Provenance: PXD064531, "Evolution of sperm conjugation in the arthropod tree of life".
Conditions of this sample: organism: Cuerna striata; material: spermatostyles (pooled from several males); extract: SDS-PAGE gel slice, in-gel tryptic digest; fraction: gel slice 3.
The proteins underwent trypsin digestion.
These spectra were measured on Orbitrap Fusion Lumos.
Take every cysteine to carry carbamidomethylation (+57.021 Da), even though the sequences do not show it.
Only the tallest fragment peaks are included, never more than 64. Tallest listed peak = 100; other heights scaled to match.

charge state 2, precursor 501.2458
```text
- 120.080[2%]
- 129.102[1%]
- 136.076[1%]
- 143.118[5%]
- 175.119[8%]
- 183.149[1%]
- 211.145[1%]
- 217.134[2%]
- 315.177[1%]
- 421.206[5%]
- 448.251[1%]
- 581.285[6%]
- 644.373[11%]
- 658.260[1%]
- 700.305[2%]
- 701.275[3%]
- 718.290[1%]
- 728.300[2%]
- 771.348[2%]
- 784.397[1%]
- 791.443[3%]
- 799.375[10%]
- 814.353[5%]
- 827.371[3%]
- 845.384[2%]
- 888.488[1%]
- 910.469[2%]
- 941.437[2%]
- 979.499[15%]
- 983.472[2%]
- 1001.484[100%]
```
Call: GIIDCFVR plus a sodium ion in place of a proton (+21.982 Da), site not determined
Estimated probability: 0.90
Not ruled out: nothing close
Observed mass: 1000.477 Da
Peaks accounted for: 1001.484 [p], 799.375 [a7], 175.119 [y1], 581.285 [y4], 814.353 [y6-NH3], 143.118 [a2], 421.206 [b4], 701.275 [y5-NH3], 827.371 [b7], 120.080 [immonium F], 700.305 [a6], 728.300 [b6], 718.290 [y5]